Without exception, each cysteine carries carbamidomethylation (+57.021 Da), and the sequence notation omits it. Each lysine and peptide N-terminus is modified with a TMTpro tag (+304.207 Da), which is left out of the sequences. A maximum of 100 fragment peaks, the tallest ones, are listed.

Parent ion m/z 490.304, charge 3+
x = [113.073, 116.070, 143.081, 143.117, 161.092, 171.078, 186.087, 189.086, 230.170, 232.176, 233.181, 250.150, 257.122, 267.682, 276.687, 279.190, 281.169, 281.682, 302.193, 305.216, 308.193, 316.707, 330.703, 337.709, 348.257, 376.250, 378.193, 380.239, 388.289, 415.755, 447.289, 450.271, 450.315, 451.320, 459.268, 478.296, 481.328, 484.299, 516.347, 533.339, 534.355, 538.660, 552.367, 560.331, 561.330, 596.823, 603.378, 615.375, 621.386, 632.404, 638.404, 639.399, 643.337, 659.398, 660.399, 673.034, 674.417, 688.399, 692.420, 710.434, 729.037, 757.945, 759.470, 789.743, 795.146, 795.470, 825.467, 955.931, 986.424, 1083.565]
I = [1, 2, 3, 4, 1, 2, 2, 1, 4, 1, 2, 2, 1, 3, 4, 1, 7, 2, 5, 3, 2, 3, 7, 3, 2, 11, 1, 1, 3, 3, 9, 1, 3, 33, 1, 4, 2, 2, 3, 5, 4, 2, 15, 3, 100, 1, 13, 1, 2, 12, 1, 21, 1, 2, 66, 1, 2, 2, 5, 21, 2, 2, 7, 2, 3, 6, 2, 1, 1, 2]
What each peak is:
b3 561.330
b4 660.399
y1 451.320
y3 639.399
y4 710.434
y2 552.367
a4 632.404
b1 376.250
b2 447.289
b5 759.470
y4-H2O 692.420
a3 533.339
y2-H2O 534.355
y2^2 276.687
intact tag 305.216
y2-H2O^2 267.682
a1 348.257
y3-H2O 621.386
prec-H2O^3 484.299
int(ST-H2O) 171.078
int(AN) 186.087
int(ST) 189.086
int(ST-CO) 161.092
Rank 1: AANVVASTK (confidence 99%)
Modified residues: only the fixed ones
Chemical formula: C52[13C]14H115N13[15N]4O19
Bond coverage: 8 of 8
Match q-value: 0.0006
Taxon: Homo sapiens
Neutral mass: 1467.890 Da
Order taken from the database: none

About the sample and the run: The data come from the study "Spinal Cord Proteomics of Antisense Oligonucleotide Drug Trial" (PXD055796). The sample is from Homo sapiens. Recorded for this sample: run type: fraction series; material: spinal cord tissue; extract: high-pH reversed-phase peptide fraction; fraction: 05. Protein digestion was performed with trypsin. Data were collected with HCD fragmentation on Orbitrap Astral.